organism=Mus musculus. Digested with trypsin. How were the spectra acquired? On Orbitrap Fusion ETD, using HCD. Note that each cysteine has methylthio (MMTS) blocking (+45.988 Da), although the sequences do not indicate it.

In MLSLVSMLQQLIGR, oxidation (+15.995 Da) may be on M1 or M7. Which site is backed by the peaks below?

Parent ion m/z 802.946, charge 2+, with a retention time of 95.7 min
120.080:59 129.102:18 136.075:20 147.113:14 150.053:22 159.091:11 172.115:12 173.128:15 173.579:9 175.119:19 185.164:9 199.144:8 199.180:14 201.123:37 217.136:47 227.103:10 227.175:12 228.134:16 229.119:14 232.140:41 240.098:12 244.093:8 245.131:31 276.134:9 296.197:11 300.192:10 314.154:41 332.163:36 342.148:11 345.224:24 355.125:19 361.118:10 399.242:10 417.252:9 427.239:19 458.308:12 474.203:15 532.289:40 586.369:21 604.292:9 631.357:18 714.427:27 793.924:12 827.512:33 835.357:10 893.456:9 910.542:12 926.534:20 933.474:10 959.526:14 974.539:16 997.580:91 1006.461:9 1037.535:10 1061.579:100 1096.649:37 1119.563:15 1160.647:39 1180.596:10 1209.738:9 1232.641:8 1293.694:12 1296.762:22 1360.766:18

The site is M7, and the peptide is written MLSLVSM(ox)LQQLIGR. The ion evidence from b3 at 332.163, y9 at 1061.579 and y10 at 1160.647 matches a modified M7 and not a modification on M1.

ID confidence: 99%
Assigned peaks:
1061.579,y9
997.580,y9-CH4SO
217.136,a2
232.140,y2
314.154,b3-H2O
1160.647,y10
201.123,internal-LS
1096.649,y10-CH4SO
332.163,b3
827.512,y7
245.131,b2
714.427,y6
345.224,y3
1296.762,y12-CH4SO
586.369,y5
427.239,b4-H2O
175.119,y1
1360.766,y12
974.539,y8
173.128,internal-LS-CO
199.180,internal-LI-CO
458.308,y4
910.542,y8-CH4SO
227.175,internal-LI
300.192,internal-SLV
1209.738,y11-CH4SO